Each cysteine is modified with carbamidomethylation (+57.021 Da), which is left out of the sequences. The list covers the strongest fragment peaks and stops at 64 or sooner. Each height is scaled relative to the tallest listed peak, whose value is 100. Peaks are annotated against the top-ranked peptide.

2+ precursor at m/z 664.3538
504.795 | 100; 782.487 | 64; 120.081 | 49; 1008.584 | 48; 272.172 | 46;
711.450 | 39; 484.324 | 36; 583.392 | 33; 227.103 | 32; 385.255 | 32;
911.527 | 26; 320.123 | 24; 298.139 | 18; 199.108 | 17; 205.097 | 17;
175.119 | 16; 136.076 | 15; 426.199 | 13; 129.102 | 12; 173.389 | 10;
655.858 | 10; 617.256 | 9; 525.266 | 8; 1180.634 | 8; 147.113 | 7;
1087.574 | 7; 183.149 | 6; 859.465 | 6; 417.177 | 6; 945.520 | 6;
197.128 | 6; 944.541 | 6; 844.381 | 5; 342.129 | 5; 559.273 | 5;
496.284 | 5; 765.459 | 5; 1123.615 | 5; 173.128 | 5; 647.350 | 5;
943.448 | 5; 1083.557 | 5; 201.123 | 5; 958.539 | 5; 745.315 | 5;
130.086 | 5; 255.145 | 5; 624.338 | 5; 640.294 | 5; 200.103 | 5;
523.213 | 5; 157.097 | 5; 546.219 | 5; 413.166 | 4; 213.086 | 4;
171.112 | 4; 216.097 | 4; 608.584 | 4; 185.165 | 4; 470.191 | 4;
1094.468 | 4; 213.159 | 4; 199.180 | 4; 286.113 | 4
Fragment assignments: y1 175.119, y2 272.172, y3 385.255, y4 484.324, y5 583.392, y6 711.450, y7 782.487, y8 911.527, y9 1008.584, y9²⁺ 504.795, y10 1123.615, y11 1180.634, b2 205.097, b3 320.123, b4 417.177, b5 546.219, b6 617.256, b7 745.315, b8 844.381, b9 943.448, y2-NH3 255.145, y7-NH3 765.459, y9-NH3²⁺ 496.284, int VL-CO 185.165, int PE-CO 199.108, int AQ 200.103, int DP 213.086, int VL 213.159, int PE 227.103, int PEA 298.139, int DPE 342.129, int DPEA 413.166, int PEAQ 426.199, int PEAQV 525.266, int PEAQVV 624.338, Imm-F 120.081
ID: FGDPEAQVVLPR
Confidence: secure, 99%
Molecular formula: C60H94N16O18 | Backbone bonds with an ion: 11 of 11 | Measured neutral mass: 1326.693 Da

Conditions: Sample conditions: organism: human gut microbiota; material: fecal microbes (stool). Proteins were subjected to digestion with trypsin. Recorded with HCD fragmentation (instrument: Orbitrap Fusion).